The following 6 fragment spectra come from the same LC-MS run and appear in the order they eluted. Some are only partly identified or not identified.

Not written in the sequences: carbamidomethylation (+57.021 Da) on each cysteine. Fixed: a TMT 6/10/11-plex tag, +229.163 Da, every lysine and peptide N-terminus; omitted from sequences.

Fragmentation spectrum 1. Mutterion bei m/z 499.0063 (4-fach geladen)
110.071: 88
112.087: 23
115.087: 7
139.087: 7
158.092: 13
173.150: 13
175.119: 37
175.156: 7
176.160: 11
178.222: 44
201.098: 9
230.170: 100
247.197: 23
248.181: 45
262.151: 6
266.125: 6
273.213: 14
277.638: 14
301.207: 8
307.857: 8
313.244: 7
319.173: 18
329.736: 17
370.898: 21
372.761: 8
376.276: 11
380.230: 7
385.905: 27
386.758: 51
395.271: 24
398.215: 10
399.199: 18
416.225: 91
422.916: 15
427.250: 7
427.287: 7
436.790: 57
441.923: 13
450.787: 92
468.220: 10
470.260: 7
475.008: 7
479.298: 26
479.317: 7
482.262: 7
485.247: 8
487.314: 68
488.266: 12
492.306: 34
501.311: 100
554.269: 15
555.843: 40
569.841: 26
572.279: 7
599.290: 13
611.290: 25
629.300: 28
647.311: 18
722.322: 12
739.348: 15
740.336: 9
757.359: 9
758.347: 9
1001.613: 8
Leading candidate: AKNQTHQGSS(ph)PGSR (90%); else AKNQTHQGS(ph)SPGSR (5%)
Ions assigned (best match):
* 110.071 = H immonium
* 112.087 = R-NH3 immonium
* 158.092 = y(1)-NH3
* 175.119 = y(1)
* 230.170 = cleaved tag
* 262.151 = y(2)
* 266.125 = int(HQ)
* 273.213 = a(1)
* 301.207 = b(1)
* 319.173 = y(3)
* 329.736 = b(2)^2
* 380.230 = b(6)^3
* 386.758 = b(3)^2
* 398.215 = y(4)-H2O
* 399.199 = y(4)-NH3
* 416.225 = y(4)
* 422.916 = b(7)^3
* 441.923 = b(8)^3
* 450.787 = b(4)^2
* 485.247 = y(5)-H3PO4
* 492.306 = b(5)-H2O^2
* 501.311 = b(5)^2
* 569.841 = b(6)^2
* 572.279 = y(6)-H3PO4
* 629.300 = y(7)-H3PO4
* 757.359 = y(8)-H3PO4
* 1001.613 = b(5)

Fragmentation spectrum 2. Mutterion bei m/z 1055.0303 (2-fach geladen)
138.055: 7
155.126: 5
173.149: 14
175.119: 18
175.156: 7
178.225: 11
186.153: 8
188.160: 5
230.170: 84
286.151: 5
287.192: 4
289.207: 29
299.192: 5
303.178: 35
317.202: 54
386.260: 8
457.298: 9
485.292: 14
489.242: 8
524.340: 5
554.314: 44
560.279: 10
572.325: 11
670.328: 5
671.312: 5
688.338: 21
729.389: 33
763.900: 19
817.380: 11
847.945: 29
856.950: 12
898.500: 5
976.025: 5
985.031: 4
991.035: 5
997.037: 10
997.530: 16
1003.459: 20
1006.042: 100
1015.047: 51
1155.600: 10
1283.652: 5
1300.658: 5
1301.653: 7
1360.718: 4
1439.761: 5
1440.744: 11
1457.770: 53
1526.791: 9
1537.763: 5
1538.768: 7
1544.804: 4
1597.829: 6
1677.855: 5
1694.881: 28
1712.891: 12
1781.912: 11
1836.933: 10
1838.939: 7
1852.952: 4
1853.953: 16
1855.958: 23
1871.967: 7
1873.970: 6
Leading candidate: SPAS(ph)PKWEQAGEQR (99%)
Ions assigned:
* 175.119 = y(1)
* 230.170 = cleaved tag
* 286.151 = y(2)-NH3
* 289.207 = a(1)
* 303.178 = y(2)
* 317.202 = b(1)
* 386.260 = a(2)
* 457.298 = a(3)
* 485.292 = b(3)
* 489.242 = y(4)
* 554.314 = b(4)-H3PO4
* 560.279 = y(5)
* 670.328 = y(6)-H2O
* 671.312 = y(6)-NH3
* 688.338 = y(6)
* 729.389 = y(10)^2
* 763.900 = y(11)-H3PO4^2
* 817.380 = y(7)
* 847.945 = y(13)-H3PO4^2
* 898.500 = int(PKWEQ)
* 1003.459 = y(8)
* 1006.042 = precursor-H3PO4^2
* 1360.718 = y(9)
* 1439.761 = y(10)-H2O
* 1440.744 = y(10)-NH3
* 1457.770 = y(10)
* 1526.791 = y(11)-H3PO4
* 1597.829 = y(12)-H3PO4
* 1677.855 = b(11)
* 1694.881 = y(13)-H3PO4

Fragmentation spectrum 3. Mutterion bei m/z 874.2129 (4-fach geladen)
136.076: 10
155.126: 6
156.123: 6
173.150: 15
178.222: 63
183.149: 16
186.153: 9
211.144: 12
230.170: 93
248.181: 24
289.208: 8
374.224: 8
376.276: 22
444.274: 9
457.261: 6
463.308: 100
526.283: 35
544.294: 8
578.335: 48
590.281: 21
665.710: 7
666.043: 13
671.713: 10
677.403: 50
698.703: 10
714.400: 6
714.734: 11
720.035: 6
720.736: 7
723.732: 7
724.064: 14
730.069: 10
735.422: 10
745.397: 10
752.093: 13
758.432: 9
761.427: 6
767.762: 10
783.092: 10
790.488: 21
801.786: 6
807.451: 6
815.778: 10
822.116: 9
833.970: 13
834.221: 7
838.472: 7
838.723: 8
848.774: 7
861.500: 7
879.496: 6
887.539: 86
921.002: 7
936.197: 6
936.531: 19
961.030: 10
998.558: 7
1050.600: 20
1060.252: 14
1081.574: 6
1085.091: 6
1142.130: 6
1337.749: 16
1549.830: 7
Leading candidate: SGM(ox)S(ph)PEQSKTKPDSSIYPLVDSK (95%)
Ions assigned:
* 136.076 = Y immonium
* 183.149 = int(PL-CO)
* 211.144 = int(PL)
* 230.170 = cleaved tag
* 289.208 = a(1)
* 374.224 = b(2)
* 376.276 = y(1)
* 444.274 = y(6)^2
* 457.261 = b(3)-CH4SO
* 463.308 = y(2)
* 578.335 = y(3)
* 590.281 = b(4)-H3PO4
* 677.403 = y(4)
* 745.397 = b(10)-H3PO4^2
* 790.488 = y(5)
* 887.539 = y(6)
* 936.197 = y(19)^3
* 936.531 = y(19)^3 isotope
* 1050.600 = y(7)
* 1337.749 = y(10)
* 1549.830 = y(12)

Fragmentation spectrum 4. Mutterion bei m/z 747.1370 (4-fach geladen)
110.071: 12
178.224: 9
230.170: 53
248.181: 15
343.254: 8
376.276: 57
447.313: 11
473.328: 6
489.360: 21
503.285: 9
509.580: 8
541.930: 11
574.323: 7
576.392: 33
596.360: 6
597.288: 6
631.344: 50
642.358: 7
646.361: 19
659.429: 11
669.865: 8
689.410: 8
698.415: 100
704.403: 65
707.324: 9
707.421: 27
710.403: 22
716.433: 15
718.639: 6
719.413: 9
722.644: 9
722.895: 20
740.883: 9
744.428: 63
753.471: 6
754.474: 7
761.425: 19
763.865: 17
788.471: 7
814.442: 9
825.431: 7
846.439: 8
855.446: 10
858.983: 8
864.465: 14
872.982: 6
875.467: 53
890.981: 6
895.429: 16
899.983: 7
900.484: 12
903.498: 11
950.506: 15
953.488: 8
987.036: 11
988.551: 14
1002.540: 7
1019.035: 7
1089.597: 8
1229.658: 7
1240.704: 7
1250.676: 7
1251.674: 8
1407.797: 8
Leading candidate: LCAGIMITAS(ph)HNPKQDNGYK (99%)
Ions assigned:
* 110.071 = H immonium
* 230.170 = cleaved tag
* 343.254 = b(1)
* 376.276 = y(1)
* 503.285 = b(2)
* 574.323 = b(3)
* 596.360 = y(3)
* 631.344 = b(4)
* 704.403 = y(8)^2
* 710.403 = y(4)
* 716.433 = a(5)
* 722.644 = precursor-H3PO4^4
* 722.895 = precursor-H3PO4^4 isotope
* 740.883 = b(12)-H3PO4^2
* 744.428 = b(5)
* 761.425 = y(9)^2
* 825.431 = y(5)
* 864.465 = y(11)-H3PO4^2
* 875.467 = b(6)
* 899.983 = y(12)-H3PO4^2
* 900.484 = y(12)-H3PO4^2 isotope
* 950.506 = y(13)-H3PO4^2
* 953.488 = y(6)
* 988.551 = b(7)
* 1089.597 = b(8)
* 1229.658 = b(10)-H3PO4
* 1407.797 = y(8)

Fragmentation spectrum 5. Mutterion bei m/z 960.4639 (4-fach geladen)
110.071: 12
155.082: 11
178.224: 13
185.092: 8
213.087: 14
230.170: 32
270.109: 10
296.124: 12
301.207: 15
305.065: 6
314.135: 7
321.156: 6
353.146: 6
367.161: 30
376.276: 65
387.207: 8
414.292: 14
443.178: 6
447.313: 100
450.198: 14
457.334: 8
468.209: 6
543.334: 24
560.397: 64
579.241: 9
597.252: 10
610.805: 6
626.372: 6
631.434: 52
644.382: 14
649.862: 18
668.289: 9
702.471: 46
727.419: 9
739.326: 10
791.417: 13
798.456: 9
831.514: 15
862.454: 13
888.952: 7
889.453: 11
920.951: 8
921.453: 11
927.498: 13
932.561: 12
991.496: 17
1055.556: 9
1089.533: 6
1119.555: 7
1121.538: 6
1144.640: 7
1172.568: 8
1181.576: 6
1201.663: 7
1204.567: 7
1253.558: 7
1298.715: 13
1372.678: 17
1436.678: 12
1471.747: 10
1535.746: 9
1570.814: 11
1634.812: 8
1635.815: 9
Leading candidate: ALETM(ox)AEQTTDVVHS(ph)PSTDTTPGPDTEAALAK (90%)
Ions assigned:
* 110.071 = H immonium
* 155.082 = int(PG)
* 185.092 = int(PS)
* 213.087 = int(PD)
* 230.170 = cleaved tag
* 270.109 = int(GPD)
* 296.124 = int(PDT-H2O)
* 301.207 = b(1)
* 305.065 = int(HS(ph))
* 314.135 = int(PDT)
* 367.161 = int(PGPD)
* 376.276 = y(1)
* 414.292 = b(2)
* 443.178 = int(PDTE)
* 447.313 = y(2)
* 468.209 = int(PGPDT)
* 543.334 = b(3)
* 560.397 = y(3)
* 597.252 = int(PGPDTE)
* 626.372 = b(4)-H2O
* 631.434 = y(4)
* 644.382 = b(4)
* 649.862 = y(11)^2
* 702.471 = y(5)
* 727.419 = b(5)-CH4SO
* 791.417 = b(5)
* 798.456 = b(6)-CH4SO
* 831.514 = y(6)
* 862.454 = b(6)
* 920.951 = b(15)-H3PO4^2
* 921.453 = b(15)-H3PO4^2 isotope
* 927.498 = b(7)-CH4SO
* 932.561 = y(7)
* 991.496 = b(7)
* 1055.556 = b(8)-CH4SO
* 1119.555 = b(8)
* 1144.640 = y(9)
* 1201.663 = y(10)
* 1298.715 = y(11)
* 1372.678 = b(11)-CH4SO
* 1436.678 = b(11)
* 1471.747 = b(12)-CH4SO
* 1535.746 = b(12)
* 1570.814 = b(13)-CH4SO
* 1634.812 = b(13)
* 1635.815 = b(13) isotope

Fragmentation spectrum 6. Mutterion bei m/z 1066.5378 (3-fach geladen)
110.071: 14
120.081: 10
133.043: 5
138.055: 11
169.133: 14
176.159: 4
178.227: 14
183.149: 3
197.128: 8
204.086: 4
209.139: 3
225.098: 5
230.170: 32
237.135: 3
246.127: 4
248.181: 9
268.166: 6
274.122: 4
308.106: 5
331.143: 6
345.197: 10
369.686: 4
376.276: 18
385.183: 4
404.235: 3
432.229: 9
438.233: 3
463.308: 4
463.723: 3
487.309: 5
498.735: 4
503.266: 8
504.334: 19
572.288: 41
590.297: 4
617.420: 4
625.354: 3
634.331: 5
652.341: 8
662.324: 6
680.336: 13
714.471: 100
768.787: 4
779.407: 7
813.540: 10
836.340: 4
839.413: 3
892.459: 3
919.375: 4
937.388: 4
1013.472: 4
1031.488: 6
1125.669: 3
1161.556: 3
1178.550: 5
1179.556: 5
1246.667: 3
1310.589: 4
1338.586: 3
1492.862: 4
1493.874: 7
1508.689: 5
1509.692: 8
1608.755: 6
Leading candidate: DSAS(ph)PSTSSFCLGVPVATSSHVPIQK (80%); else DSASPS(ph)TSSFCLGVPVATSSHVPIQK (15%)
Ions assigned (best match):
* 110.071 = H immonium
* 120.081 = F immonium
* 133.043 = C(cam) immonium
* 169.133 = int(VP-CO)
* 197.128 = int(VP)
* 209.139 = int(HV-CO)
* 225.098 = int(SH)
* 230.170 = cleaved tag
* 237.135 = int(HV)
* 246.127 = int(CL-CO)
* 268.166 = int(PVA)
* 274.122 = int(CL)
* 308.106 = int(FC)
* 331.143 = int(CLG)
* 345.197 = b(1)
* 376.276 = y(1)
* 404.235 = a(2)
* 432.229 = b(2)
* 487.309 = y(2)-NH3
* 503.266 = b(3)
* 504.334 = y(2)
* 572.288 = b(4)-H3PO4
* 617.420 = y(3)
* 714.471 = y(4)
* 813.540 = y(5)
* 836.340 = b(6)-H2O
* 937.388 = b(7)-H2O
* 1031.488 = b(9)-H3PO4
* 1178.550 = b(10)-H3PO4
* 1179.556 = b(10)-H3PO4 isotope
* 1338.586 = b(11)-H3PO4
* 1492.862 = y(12)
* 1508.689 = b(13)-H3PO4
* 1509.692 = b(13)-H3PO4 isotope

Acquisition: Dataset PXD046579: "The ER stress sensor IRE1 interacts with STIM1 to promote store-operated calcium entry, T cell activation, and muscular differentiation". The sample was sourced from Mus musculus. Phosphoproteomic comparison of IRE1 knockout mouse embryonic fibroblasts with knockout cells re-expressing HA-tagged IRE1, grown in 25 mM glucose medium. Biological replicates of both genotypes were TMT-labelled, pooled and analysed in a single multiplexed run after phosphopeptide enrichment. Sample conditions: strain: mouse embryonic fibroblasts; material: cells; medium: 25 mM glucose medium; extract: Fe-NTA phosphopeptide enrichment; mixed genotypes: IRE1 knockout and IRE1 knockout with IRE1-HA re-expression. The proteins had been digested by trypsin. Fragmentation by HCD; spectra measured on Orbitrap Fusion Lumos.